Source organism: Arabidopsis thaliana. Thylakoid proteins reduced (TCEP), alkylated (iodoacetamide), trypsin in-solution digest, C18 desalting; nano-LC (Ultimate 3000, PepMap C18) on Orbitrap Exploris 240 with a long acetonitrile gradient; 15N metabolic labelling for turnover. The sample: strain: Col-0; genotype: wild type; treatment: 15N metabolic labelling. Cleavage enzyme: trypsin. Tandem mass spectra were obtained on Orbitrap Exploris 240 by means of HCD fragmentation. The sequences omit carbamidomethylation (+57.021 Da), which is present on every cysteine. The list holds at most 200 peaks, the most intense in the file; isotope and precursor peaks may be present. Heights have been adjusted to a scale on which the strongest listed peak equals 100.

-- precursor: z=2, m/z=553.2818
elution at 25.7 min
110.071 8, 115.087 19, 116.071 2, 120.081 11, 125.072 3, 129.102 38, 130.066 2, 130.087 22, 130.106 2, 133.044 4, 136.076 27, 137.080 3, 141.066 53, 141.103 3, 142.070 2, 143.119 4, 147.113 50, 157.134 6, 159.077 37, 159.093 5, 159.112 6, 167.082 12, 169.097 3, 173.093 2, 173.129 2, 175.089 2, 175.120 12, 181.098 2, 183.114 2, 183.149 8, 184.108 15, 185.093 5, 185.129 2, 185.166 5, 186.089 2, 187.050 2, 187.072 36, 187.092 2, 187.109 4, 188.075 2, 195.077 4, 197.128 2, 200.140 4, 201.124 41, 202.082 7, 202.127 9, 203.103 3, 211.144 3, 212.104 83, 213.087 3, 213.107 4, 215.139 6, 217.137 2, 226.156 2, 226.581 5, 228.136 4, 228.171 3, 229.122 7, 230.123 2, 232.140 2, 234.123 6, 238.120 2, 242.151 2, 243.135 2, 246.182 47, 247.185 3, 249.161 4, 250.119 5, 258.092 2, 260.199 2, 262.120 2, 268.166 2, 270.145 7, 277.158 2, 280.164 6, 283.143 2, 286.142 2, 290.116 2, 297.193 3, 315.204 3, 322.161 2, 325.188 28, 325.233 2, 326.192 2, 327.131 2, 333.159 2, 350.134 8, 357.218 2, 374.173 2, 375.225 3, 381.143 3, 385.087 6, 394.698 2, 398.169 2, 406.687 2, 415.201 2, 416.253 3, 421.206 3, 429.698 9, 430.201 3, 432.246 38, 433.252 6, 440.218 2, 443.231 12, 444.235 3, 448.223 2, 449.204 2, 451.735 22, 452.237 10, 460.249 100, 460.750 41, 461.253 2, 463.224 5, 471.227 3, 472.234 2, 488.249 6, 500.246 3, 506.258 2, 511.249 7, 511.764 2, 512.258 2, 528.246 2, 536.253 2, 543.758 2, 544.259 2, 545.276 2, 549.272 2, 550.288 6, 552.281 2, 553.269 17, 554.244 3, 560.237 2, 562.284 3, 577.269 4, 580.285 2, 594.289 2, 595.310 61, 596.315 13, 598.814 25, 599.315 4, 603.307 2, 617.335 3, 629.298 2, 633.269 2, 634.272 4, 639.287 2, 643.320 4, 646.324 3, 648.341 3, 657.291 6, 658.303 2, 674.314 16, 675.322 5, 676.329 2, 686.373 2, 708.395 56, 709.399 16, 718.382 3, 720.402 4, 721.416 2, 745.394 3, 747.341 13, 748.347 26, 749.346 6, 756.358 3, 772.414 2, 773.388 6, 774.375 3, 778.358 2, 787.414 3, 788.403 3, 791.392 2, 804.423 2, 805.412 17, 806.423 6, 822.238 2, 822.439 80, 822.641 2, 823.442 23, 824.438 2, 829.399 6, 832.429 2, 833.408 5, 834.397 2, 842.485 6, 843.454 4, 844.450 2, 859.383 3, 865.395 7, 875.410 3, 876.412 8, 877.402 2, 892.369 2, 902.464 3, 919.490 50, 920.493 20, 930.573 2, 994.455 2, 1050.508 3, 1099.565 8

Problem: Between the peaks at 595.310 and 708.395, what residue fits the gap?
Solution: The separation is 113.085, consistent with leucine or isoleucine (L/I) at residue mass 113.084.

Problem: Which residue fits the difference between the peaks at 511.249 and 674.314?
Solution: The gap is 163.065, which matches tyrosine (Y), residue mass 163.063.

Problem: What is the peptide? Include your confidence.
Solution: ADPNLYGEVK, firm, 99%

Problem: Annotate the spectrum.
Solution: y(1)-H2O+ at 129.102 | y(1)-NH3+ at 130.087 | y(1)-H2O+ isotope at 130.106 | imm Y at 136.076 | imm Y isotope at 137.080 | y(1)+ at 147.113 | a(2)+ at 159.077 | internal-PN-CO at 184.108 | internal-DP-CO at 185.093 | b(2)+ at 187.072 | b(2)+ isotope at 188.075 | internal-NL-CO at 200.140 | internal-PN at 212.104 | internal-DP at 213.087 | internal-PN isotope at 213.107 | internal-NL at 228.136 | y(2)-H2O+ at 228.171 | y(2)+ at 246.182 | y(2)+ isotope at 247.185 | internal-GEV at 286.142 | internal-PNL at 325.188 | internal-PNL isotope at 326.192 | internal-DPN at 327.131 | internal-YGE at 350.134 | y(3)-H2O+ at 357.218 | y(3)+ at 375.225 | b(4)-NH3+ at 381.143 | b(4)+ at 398.169 | y(4)+ at 432.246 | y(4)+ isotope at 433.252 | internal-DPNL at 440.218 | internal-NLYG at 448.223 | internal-YGEV at 449.204 | y(8)-NH3++ at 451.735 | y(8)-NH3++ isotope at 452.237 | y(8)++ at 460.249 | y(8)++ isotope at 460.750 | y(8)++ 2nd isotope at 461.253 | internal-PNLY at 488.249 | b(5)+ at 511.249 | internal-PNLYG at 545.276 | y(5)+ at 595.310 | y(5)+ isotope at 596.315 | a(6)+ at 646.324 | b(6)-NH3+ at 657.291 | b(6)+ at 674.314 | b(6)+ isotope at 675.322 | b(6)+ 2nd isotope at 676.329 | y(6)+ at 708.395 | y(6)+ isotope at 709.399 | y(7)-H2O+ at 804.423 | y(7)-NH3+ at 805.412 | y(7)-NH3+ isotope at 806.423 | y(7)+ at 822.439 | y(7)+ isotope at 823.442 | y(7)+ 2nd isotope at 824.438 | y(8)-NH3+ at 902.464 | y(8)+ at 919.490 | y(8)+ isotope at 920.493

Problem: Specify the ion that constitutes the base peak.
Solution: mz=460.249; ion=y(8)++; description=the last 8 residues (PNLYGEVK), charge 2+

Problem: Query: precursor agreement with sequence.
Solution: Taking 553.2798 as the calculated m/z, the error equals +3.5 ppm.

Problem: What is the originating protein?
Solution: sn-2 acyl-lipid omega-3 desaturase (ferredoxin), chloroplastic (FAD7, P46310), residues 433 to 442; it is shared, with other genes numbering 3.

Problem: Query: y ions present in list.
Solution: y1, y2, y3, y4, y5, y6, y7 and y8.